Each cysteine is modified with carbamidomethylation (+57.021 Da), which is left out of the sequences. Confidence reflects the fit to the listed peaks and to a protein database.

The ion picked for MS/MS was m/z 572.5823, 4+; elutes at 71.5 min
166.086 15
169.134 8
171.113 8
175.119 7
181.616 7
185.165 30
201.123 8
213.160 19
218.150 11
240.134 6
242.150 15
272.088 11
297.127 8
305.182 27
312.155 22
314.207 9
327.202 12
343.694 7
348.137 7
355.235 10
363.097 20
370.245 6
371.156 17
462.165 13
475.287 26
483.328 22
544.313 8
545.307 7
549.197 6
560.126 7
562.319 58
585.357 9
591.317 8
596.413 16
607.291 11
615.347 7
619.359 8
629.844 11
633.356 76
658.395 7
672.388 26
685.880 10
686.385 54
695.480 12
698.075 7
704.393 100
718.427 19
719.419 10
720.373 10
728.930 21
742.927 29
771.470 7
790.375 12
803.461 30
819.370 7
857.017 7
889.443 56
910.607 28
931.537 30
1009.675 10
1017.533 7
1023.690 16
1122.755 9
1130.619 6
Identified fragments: 218.15 = y2+ +AK, 305.18 = y3+ +S, 475.29 = y5+ +GI, 562.32 = y6+ +S, 633.36 = y7+ +A, 704.39 = y8+ +A, 803.46 = y9+ +V, 363.10 = b3+ +SDC, 462.17 = b4+ +V, 549.20 = b5+ +S, 790.38 = b7+ +KL, 889.44 = b8+ +V, 1017.53 = b9+ +K, 1130.62 = b10+ +I, 629.84 = b12++ +AG, 686.39 = b13++ +I, 742.93 = b14++ +I, 201.12 = y2-NH3+, 544.31 = y6-H2O+, 615.35 = y7-H2O+, 343.69 = y8-H2O++, 171.11 = internal GI, 185.17 = internal LV-CO, 213.16 = internal LV, 242.15 = internal IAG, 355.24 = internal IAGI, 370.25 = internal KIAG
Putative peptide: SDCVSKLVKIAGIIVAASGISAK
How sure: very high
PTMs: only the fixed ones
Theoretical neutral mass: 2286.2981 Da
Cleavages seen: 16 of 22
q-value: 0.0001
Organism: Drosophila melanogaster
Neutral mass: 2286.300 Da

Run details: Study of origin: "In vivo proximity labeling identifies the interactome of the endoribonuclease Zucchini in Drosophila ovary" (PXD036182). Species of origin: Drosophila melanogaster. TurboID proximity labeling in Drosophila ovaries was used to map the proximal proteome of the piRNA biogenesis endoribonuclease Zucchini (Zuc). Biotinylated peptides from ovaries expressing Zuc-TurboID were compared with a control TurboID construct, here a nuclear export signal (NES) TurboID. Experimental condition: material: ovary; genotype: transgenic Zucchini-TurboID; treatment: bait: Zucchini-TurboID; extract: streptavidin-enriched biotinylated peptides. Digestion was done with trypsin. The spectra come from Orbitrap Eclipse, and fragmentation was by HCD.